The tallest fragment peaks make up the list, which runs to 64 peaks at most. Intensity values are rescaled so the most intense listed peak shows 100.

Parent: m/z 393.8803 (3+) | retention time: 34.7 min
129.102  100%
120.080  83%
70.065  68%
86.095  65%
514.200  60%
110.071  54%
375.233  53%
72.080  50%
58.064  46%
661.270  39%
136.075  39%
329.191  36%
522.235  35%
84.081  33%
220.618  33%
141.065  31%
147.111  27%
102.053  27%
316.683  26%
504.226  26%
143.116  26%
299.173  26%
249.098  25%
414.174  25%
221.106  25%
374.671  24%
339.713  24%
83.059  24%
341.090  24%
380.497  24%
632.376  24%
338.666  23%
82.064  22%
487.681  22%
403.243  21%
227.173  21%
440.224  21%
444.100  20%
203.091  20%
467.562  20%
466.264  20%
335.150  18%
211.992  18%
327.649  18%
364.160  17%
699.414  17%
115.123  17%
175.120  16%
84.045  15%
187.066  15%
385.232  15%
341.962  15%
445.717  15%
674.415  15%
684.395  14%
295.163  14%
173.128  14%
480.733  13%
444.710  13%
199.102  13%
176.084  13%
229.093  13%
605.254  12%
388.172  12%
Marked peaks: none
Hits: unknown

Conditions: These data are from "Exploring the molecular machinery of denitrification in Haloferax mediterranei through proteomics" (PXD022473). Organism: Haloferax mediterranei ATCC 33500. Recorded for this sample: strain: R-4 (ATCC 33500); material: membrane fraction (detergent micelles); genotype: wild type; treatment: anaerobic with 50 mM nitrate (denitrifying); time: 6 days anaerobic incubation; medium: 20% salt water with 0.5% yeast extract; extract: Triton X-100 solubilised membrane proteins; method: reversed-phase peptide LC, positive ESI QTOF, Auto MS/MS. Proteins were proteolysed with trypsin. Precursor fragmentation: CID.